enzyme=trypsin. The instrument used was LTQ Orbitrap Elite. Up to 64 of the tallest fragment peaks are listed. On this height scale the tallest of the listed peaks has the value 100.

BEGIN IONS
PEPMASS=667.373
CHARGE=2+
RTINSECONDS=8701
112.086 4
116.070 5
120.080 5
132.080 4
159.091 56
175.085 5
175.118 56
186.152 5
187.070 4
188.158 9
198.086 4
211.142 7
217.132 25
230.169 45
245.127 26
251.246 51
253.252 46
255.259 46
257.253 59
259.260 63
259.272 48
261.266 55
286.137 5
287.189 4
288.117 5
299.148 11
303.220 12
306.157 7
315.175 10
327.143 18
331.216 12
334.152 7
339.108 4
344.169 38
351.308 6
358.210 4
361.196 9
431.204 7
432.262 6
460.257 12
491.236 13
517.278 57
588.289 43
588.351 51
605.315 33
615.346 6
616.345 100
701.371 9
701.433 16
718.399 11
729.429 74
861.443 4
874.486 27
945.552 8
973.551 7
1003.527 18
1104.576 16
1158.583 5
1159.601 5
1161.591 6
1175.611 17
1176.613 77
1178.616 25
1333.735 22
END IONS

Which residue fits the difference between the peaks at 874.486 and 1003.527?
The peaks are 129.041 apart, matching glutamate (E) with residue mass 129.043.

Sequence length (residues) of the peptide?
Its length is 9 residues.

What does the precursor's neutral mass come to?
The calculation (m/z − 1.00728) × 2 returns 1332.731 Da.

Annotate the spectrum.
175.118  y1
361.196  y2
605.315  y4
718.399  y5
874.486  y7
1003.527  y8
331.216  b1
460.257  b2
517.278  b3
616.345  b4
729.429  b5
973.551  b7
344.169  y2-NH3
491.236  y3-NH3
588.289  y4-NH3
701.371  y5-NH3
303.220  a1
432.262  a2
588.351  a4
701.433  a5
945.552  a7
1333.735  precursor
187.070  int EG
211.142  int LP
217.132  int PF-CO
245.127  int PF
286.137  int EGV
306.157  int FW-CO
334.152  int FW
358.210  int LPF
431.204  int PFW
112.086  imm R-NH3
120.080  imm F
159.091  imm W
230.169  cleaved tag

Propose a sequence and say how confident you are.
[TMT6plex]-TEGVLPFWR [99%]

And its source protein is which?
ADP/ATP translocase (MGAL_10B012675, A0A8B6GV47), residues 64 to 72.